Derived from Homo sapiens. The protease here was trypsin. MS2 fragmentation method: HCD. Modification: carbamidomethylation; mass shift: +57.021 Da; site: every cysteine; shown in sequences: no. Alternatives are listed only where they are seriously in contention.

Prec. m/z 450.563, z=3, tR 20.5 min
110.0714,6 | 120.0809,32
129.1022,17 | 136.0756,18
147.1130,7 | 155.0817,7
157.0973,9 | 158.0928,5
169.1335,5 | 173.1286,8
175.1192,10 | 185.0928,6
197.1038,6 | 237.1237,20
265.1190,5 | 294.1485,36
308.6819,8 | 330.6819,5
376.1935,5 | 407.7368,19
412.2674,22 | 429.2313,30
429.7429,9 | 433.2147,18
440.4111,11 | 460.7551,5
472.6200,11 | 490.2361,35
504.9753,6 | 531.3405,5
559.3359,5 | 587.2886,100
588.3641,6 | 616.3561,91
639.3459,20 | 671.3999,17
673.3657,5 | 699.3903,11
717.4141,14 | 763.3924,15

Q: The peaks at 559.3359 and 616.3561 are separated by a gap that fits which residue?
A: gap=57.0202; residue=glycine (G); residue mass=57.0215

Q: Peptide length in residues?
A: 14 residues.

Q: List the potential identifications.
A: R(+14.02)GALFGM(+15.99)PGGSGGR (0.99)

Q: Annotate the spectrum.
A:
y1 +R 175.1192
y4 +SGG 376.1935
y5 +G 433.2147
y6 +G 490.2361
y7 +P 587.2886
y7++ 294.1485
b4 412.2674
b5 +F 559.3359
b6 +G 616.3561
b6++ 308.6819
b7 +M(+15.99) 763.3924
y1-NH3 158.0928
b7-CH4SO 699.3903
a5 531.3405
a6 588.3641
prec-CH4SO+++ 429.2313
int. PG 155.0817
F immonium 120.0809

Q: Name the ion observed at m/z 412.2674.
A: m/z 412.2674: b4, the first 4 residues (RGAL), charge 1+.

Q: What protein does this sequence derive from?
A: Ubiquitin carboxyl-terminal hydrolase 13 (USP13, Q92995), residues 4 to 17.

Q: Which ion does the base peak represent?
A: m/z 587.2886 is identified as y7, representing the last 7 residues (PGGSGGR), charge 1+.